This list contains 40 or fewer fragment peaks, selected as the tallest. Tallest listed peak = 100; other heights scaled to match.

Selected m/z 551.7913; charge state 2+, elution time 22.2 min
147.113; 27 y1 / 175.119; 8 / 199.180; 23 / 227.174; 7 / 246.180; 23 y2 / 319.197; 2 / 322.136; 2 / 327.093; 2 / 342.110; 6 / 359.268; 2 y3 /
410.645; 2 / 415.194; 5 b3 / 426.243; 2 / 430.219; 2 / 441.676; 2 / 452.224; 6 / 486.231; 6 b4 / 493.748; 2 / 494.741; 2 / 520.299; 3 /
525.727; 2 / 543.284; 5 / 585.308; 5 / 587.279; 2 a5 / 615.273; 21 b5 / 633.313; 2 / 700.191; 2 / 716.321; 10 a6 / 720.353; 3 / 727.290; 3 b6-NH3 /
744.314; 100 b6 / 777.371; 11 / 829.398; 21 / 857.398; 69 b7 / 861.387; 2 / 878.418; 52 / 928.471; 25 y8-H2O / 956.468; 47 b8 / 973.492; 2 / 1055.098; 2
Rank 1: REEAEEIVK
Estimated confidence: confident, 99%
Other candidates: -
Mods: none | Elemental formula: C46H79N13O18 | Calculated monoisotopic mass: 1101.5666 Da | Precursor error: +1.3 ppm | Explained intensity: 66% | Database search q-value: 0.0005

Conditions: Biological source: Arabidopsis thaliana. Protein digestion was performed with trypsin.